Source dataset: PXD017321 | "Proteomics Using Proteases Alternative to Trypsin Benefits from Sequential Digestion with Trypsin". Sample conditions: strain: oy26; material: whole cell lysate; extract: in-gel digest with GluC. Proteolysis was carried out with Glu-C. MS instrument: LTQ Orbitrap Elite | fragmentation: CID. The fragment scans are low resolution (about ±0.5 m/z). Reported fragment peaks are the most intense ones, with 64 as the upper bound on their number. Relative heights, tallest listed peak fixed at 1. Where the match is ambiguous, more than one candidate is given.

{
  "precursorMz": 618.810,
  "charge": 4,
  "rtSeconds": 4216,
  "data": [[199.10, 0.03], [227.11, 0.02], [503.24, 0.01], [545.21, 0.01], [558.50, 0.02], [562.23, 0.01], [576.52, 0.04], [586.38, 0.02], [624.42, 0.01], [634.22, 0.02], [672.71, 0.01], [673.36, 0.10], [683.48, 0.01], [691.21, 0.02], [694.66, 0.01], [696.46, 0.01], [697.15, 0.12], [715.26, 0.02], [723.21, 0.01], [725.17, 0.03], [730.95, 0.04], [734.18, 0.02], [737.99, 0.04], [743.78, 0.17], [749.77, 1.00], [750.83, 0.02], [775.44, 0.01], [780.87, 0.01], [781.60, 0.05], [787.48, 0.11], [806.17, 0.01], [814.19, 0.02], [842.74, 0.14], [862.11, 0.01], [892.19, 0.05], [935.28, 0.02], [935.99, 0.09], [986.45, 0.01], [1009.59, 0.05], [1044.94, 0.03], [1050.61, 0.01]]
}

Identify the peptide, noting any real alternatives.
ILGTAFSVGC[Carbamidomethyl]TVDGKNPHDVQKE (secure, 99%)

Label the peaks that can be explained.
199.10 [a2], 227.11 [b2], 576.52 [y10++], 634.22 [y11++], 673.36 [y18+++ or b7-NH3], 697.15 [y19+++], 734.18 [y13++], 743.78 [y21-H2O+++ or y21-NH3+++], 749.77 [y21+++], 787.48 [y22+++], 842.74 [y15++], 892.19 [y16++], 1044.94 [y19++]

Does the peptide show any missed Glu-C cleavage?
No, none.

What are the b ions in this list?
b2.

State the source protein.
Large ribosomal subunit protein uL11A (rpl1201, P0CT83), residues 132 to 154.

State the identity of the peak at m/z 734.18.
That peak, m/z 734.18, is y13++: the last 13 residues (TVDGKNPHDVQKE), charge 2+.